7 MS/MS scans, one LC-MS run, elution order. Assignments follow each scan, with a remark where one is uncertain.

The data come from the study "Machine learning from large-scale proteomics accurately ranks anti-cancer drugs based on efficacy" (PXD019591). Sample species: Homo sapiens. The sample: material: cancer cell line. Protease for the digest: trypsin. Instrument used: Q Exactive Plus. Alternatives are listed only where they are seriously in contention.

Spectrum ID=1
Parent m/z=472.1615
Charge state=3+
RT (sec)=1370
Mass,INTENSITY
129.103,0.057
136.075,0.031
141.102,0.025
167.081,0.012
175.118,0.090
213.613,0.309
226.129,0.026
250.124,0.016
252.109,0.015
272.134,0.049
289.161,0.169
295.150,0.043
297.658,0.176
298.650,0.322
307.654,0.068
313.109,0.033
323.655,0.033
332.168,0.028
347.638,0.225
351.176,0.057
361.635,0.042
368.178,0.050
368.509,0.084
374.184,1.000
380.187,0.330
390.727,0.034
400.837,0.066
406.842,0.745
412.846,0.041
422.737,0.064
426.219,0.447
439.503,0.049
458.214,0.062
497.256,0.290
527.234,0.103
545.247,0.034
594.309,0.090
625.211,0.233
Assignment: S(+79.97)RSY(+79.97)S(+79.97)PAHNR, 45%; else S(+79.97)RS(+79.97)YS(+79.97)PAHNR, 30%; else SRS(+79.97)Y(+79.97)S(+79.97)PAHNR, 15%; else S(+79.97)RS(+79.97)Y(+79.97)SPAHNR, 5%
The fragments leave the site open.
Interpreted peaks, assuming the first: Y immonium = 136.075, y1 = 175.118, y3++ = 213.613, b2-H3PO4 = 226.129, y2-NH3 = 272.134, y2 = 289.161, y5++ = 297.658, y6-H3PO4++ = 332.168, y3 = 426.219, parent-H3PO4+++ = 439.503, y4 = 497.256, y5 = 594.309

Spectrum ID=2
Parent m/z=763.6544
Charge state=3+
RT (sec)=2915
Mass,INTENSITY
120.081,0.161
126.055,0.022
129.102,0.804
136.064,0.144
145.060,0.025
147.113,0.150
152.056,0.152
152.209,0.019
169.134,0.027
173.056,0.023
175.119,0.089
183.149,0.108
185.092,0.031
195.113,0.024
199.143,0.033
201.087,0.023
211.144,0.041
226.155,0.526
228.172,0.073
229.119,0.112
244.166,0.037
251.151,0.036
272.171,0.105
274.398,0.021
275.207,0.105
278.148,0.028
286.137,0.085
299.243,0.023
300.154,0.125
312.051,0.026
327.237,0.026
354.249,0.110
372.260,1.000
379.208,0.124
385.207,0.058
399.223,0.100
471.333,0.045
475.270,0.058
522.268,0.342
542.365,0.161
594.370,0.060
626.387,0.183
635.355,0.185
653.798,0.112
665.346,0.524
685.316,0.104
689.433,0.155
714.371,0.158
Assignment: KVVEAVNS(+79.97)DS(+79.97)DS(+79.97)EFGIPKK, 85%; else other, 15%
PTMs: phosphorylation on S8, phosphorylation on S10 and phosphorylation on S12; Monoisotopic mass: 2287.9416 Da; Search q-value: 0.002
Interpreted peaks: F immonium = 120.081, y1-H2O = 129.102, y1 = 147.113, b2-NH3 = 211.144, b2 = 228.172, y2 = 275.207, a3 = 299.243, int VEA = 300.154, b3 = 327.237, y3-H2O = 354.249, y3 = 372.260, int VVEA = 399.223, y5 = 542.365, b6 = 626.387, y6 = 689.433

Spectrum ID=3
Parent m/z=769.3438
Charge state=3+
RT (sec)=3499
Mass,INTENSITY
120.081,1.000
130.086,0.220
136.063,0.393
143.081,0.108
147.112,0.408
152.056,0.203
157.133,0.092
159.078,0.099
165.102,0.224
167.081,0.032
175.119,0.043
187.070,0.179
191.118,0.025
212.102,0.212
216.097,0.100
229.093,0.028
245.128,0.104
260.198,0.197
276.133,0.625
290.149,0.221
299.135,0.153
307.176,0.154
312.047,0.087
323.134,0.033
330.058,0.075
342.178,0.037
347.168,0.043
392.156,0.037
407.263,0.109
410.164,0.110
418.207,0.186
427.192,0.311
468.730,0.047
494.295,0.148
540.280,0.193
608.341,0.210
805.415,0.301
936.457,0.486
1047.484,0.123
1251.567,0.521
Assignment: AAFQPNSQIGEEMS(+79.97)QNSFIK, 95%
PTMs: phosphorylation on S14; Monoisotopic mass: 2305.0086 Da
Interpreted peaks: F immonium = 120.081, y1-NH3 = 130.086, b2 = 143.081, y1 = 147.112, int GE-CO = 159.078, int GE = 187.070, int PN = 212.102, int SQ = 216.097, y2 = 260.198, int FQ = 276.133, b3 = 290.149, int PNS = 299.135, int AFQ = 347.168, y3 = 407.263, b4 = 418.207, int QPNS = 427.192, y8-H3PO4++ = 468.730, y4 = 494.295, int PNSQI = 540.280, y5 = 608.341, y7-H3PO4 = 805.415, y8-H3PO4 = 936.457, y11-H3PO4 = 1251.567

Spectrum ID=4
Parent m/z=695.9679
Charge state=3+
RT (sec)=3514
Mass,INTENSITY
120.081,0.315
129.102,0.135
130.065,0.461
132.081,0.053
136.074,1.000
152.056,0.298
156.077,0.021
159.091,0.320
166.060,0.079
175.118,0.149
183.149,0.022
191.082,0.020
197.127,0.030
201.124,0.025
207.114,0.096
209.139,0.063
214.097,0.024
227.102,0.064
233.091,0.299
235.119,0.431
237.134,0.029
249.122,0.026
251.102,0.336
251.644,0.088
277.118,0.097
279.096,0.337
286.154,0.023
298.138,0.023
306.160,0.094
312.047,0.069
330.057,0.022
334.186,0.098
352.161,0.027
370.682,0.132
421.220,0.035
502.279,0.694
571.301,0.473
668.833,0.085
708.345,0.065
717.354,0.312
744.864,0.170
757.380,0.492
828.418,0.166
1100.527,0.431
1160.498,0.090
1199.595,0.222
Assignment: YDFEPHVSANAWS(+79.97)PVMR, 99%
PTMs: phosphorylation on S13; Monoisotopic mass: 2084.8816 Da; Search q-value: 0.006
Interpreted peaks: F immonium = 120.081, Y immonium = 136.074, W immonium = 159.091, y1 = 175.118, int PV = 197.127, int HV-CO = 209.139, int EP = 227.102, int PH = 235.119, int HV = 237.134, int FE-CO = 249.122, a2 = 251.102, y4++ = 251.644, int FE = 277.118, b2 = 279.096, y5-H3PO4++ = 286.154, y2 = 306.160, int PHV = 334.186, int PHVS = 421.220, y4 = 502.279, y5-H3PO4 = 571.301, y12-H3PO4++ = 668.833, y13-H3PO4++ = 717.354, y6-H3PO4 = 757.380, y7-H3PO4 = 828.418, y10-H3PO4 = 1100.527, b10 = 1160.498, y11-H3PO4 = 1199.595

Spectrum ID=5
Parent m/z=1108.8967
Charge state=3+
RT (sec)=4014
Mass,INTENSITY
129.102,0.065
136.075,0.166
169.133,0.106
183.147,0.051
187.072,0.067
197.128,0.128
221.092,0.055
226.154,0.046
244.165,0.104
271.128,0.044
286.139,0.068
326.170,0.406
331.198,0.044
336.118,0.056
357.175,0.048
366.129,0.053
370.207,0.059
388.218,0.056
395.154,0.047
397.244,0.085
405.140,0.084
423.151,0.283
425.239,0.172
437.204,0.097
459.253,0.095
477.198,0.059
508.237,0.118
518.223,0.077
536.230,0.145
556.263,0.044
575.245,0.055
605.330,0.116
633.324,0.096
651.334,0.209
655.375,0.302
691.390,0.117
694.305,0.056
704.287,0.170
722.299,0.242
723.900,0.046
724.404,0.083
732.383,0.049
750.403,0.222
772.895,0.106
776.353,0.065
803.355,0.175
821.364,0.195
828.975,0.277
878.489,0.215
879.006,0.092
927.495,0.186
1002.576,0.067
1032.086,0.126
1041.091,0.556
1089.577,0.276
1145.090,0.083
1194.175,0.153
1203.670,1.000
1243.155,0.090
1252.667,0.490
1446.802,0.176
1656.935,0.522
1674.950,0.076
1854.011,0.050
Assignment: SDYGIGEVPVEPLDVPLPSTIRPAS(+79.97)PVAGSPK, 85%; else other, 15%
PTMs: phosphorylation on S25; Monoisotopic mass: 3323.6690 Da
Interpreted peaks: y1-H2O = 129.102, Y immonium = 136.075, int VP-CO = 169.133, int GE = 187.072, int VP = 197.128, int YG = 221.092, y2-H2O = 226.154, y2 = 244.165, int GEV = 286.139, int EVP = 326.170, y3 = 331.198, int DYG = 336.118, int GIGE = 357.175, b3 = 366.129, y4-H2O = 370.207, y4 = 388.218, a4 = 395.154, b4-H2O = 405.140, b4 = 423.151, int EVPV = 425.239, y5 = 459.253, a5 = 508.237, b5-H2O = 518.223, b5 = 536.230, b6-H2O = 575.245, int PVEPLD = 651.334, y7 = 655.375, a7 = 694.305, b7-H2O = 704.287, b7 = 722.299, y15-H3PO4++ = 723.900, y8-H3PO4 = 724.404, y15++ = 772.895, b8-H2O = 803.355, b8 = 821.364, y17-H3PO4++ = 828.975, y18++ = 927.495, y21-H3PO4++ = 1041.091, y24-H3PO4++ = 1203.670, b24-H2O++ = 1243.155, y24++ = 1252.667, y15-H3PO4 = 1446.802, y17-H3PO4 = 1656.935

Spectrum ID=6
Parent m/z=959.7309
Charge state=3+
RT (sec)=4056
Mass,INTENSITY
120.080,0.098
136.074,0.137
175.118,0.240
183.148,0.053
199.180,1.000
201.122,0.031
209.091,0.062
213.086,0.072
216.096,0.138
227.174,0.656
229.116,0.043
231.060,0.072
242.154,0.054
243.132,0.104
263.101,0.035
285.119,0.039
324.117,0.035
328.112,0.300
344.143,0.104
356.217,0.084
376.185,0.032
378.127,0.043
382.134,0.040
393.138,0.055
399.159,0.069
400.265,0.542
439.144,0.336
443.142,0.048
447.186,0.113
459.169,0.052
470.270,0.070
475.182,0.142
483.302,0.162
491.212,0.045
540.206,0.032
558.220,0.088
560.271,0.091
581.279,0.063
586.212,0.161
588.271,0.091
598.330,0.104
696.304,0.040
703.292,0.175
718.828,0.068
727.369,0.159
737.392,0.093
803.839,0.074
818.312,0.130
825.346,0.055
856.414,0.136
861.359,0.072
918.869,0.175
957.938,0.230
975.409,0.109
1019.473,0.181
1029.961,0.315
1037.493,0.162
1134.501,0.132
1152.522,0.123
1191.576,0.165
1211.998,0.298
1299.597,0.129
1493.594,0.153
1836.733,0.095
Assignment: LQLQDEEDDS(+79.97)LC(+57.02)RIC(+57.02)MDAVIDC(+57.02)V, 80%; else other, 20%
Interpreted peaks: b2 = 242.154, y3 = 393.138, b4 = 483.302, b5 = 598.330, b6 = 727.369, b7 = 856.414

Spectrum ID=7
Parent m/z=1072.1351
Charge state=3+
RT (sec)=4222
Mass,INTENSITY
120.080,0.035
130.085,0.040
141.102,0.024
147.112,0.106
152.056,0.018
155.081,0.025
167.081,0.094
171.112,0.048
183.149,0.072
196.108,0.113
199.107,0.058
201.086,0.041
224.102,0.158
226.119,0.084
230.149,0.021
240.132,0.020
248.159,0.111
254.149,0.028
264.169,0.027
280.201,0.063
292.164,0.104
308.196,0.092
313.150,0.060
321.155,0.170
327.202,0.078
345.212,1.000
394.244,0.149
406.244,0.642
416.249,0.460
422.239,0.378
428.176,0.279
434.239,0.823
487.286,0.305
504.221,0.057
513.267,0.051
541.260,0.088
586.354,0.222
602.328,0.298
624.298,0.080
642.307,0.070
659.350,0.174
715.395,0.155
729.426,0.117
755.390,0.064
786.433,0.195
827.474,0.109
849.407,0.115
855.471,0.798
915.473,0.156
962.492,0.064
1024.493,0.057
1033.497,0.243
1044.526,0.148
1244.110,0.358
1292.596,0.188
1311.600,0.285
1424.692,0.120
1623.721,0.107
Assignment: GS(+79.97)PPLPAGPVPSQDITLS(+79.97)S(+79.97)EEEAEVAAPTK, 40%; else GS(+79.97)PPLPAGPVPSQDIT(+79.97)LSS(+79.97)EEEAEVAAPTK, 20%; else GS(+79.97)PPLPAGPVPSQDIT(+79.97)LS(+79.97)SEEEAEVAAPTK, 20%; else GS(+79.97)PPLPAGPVPS(+79.97)QDITLS(+79.97)SEEEAEVAAPTK, 10%
The fragments leave the site open.
Interpreted peaks, assuming the first: y1-NH3 = 130.085, y1 = 147.112, int GP = 155.081, int VA = 171.112, int PT = 199.107, int EA = 201.086, b3-H3PO4 = 224.102, int PAG = 226.119, y2-H2O = 230.149, int AAP = 240.132, y2 = 248.159, int GPV = 254.149, int PPL = 308.196, int PSQ = 313.150, b4-H3PO4 = 321.155, y3-H2O = 327.202, y3 = 345.212, y4 = 416.249, int PAGPV = 422.239, int PSQD = 428.176, b5-H3PO4 = 434.239, y5 = 487.286, int PSQDI = 541.260, y6 = 586.354, b7-H3PO4 = 602.328, int PVPSQD = 624.298, int PSQDIT = 642.307, b8-H3PO4 = 659.350, y7 = 715.395, y8 = 786.433, b10-H3PO4 = 855.471, y9 = 915.473, y10 = 1044.526, y15-H3PO4 = 1623.721